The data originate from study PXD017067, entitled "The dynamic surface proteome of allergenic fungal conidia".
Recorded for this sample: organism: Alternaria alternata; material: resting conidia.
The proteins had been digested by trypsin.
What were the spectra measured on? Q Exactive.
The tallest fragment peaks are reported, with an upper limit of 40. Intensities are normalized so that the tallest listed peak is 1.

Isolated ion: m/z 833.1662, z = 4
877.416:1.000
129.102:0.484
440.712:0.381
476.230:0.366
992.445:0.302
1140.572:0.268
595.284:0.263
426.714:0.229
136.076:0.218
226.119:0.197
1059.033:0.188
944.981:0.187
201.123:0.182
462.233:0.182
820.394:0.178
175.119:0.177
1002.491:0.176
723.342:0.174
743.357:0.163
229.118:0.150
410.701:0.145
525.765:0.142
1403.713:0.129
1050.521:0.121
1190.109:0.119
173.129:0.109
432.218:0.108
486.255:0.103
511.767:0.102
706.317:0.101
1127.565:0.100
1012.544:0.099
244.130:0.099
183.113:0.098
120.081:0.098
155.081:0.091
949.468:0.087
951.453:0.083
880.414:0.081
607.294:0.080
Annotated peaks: 136.076 (imm Y), 155.081 (int(PG)), 175.119 (y1), 201.123 (a2), 226.119 (int(PQ)), 229.118 (b2), 244.130 (int(DK)), 410.701 (y6++), 432.218 (y3), 440.712 (b8++), 476.230 (b9++), 486.255 (b4), 525.765 (b10++), 595.284 (y4), 607.294 (b11++), 706.317 (y5-NH3), 723.342 (y5), 743.357 (b7), 820.394 (y6), 877.416 (y7), 880.414 (b8), 944.981 (y17++), 951.453 (b9), 992.445 (y8), 1002.491 (y18++), 1050.521 (b10), 1059.033 (y19++), 1140.572 (y20++), 1190.109 (y21++)
Candidate peptides:
* LDKEAADHAVYIDTSRPGVSVIDGPQYEQR - 99%
Molecular formula: C144H225N41O50
Mass error: +1.0 ppm
Backbone bonds with an ion: 16 of 29
Observed mass: 3328.636 Da
Stretches of unproven order: L1-D2, K3-E4, A5-D7, T14-I22, E28-Q29